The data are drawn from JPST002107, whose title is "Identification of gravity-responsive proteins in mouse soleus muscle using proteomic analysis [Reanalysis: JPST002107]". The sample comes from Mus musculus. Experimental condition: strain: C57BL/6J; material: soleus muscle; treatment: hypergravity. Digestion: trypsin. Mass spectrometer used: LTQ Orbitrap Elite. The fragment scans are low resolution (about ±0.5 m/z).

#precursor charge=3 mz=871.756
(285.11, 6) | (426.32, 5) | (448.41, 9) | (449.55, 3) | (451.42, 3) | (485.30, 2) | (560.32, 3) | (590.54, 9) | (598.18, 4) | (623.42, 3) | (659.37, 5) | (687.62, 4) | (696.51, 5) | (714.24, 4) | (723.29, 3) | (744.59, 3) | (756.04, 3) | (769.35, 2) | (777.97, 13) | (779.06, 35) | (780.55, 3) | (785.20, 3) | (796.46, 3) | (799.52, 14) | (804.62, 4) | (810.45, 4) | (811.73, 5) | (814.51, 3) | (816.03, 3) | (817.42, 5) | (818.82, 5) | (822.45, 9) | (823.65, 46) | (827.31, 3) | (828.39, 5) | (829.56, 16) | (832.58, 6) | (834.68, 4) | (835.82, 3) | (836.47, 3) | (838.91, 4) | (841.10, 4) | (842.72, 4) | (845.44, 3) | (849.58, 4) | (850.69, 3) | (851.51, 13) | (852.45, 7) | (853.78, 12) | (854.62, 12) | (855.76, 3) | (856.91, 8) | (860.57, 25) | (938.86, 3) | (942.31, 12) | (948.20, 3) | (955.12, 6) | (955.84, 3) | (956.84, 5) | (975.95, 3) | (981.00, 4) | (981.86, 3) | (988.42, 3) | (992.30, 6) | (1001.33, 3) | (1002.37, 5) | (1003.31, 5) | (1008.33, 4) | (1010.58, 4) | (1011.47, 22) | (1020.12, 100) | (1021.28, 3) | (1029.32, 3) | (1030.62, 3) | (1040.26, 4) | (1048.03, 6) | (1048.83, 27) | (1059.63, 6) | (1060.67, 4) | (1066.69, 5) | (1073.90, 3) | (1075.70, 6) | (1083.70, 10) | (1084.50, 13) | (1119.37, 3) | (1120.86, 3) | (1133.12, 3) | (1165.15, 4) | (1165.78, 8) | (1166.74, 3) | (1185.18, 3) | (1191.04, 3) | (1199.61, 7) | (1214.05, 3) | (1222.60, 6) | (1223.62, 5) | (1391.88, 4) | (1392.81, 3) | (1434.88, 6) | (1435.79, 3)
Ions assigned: none
Match: unassigned